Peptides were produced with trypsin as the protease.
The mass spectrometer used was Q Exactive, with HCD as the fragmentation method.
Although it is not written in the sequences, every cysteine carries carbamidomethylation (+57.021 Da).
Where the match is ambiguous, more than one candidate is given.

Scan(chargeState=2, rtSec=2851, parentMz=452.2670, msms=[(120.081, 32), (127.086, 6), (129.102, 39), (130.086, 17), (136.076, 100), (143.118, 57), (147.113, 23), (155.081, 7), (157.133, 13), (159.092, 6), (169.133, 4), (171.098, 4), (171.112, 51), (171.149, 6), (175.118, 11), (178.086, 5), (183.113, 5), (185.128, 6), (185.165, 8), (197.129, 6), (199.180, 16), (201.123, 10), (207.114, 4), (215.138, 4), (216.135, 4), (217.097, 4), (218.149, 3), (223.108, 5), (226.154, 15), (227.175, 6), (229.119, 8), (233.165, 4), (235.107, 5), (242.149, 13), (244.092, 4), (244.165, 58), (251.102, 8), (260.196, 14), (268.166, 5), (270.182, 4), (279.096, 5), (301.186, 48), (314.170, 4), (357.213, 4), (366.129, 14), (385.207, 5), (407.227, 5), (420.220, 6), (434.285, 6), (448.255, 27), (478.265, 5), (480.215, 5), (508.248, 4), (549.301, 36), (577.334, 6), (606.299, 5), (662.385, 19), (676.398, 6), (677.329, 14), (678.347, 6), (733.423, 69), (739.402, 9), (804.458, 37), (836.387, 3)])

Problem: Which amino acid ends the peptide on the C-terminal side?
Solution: The residue is lysine (K).

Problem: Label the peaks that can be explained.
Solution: immonium F 120.081; int GP-CO 127.086; y1-H2O 129.102; y1-NH3 130.086; a2 143.118; y1 147.113; int GP 155.081; int AI-CO 157.133; b2 171.112; int AI 185.128; int IT-H2O 197.129; int IT 215.138; y2-H2O 226.154; b3 242.149; y2 244.165; y3 301.186; int AAIT 357.213; y4 448.255; y5 549.301; y6 662.385; y7 733.423; y8 804.458

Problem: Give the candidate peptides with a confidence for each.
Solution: VAAITFGPK (confidence 99%)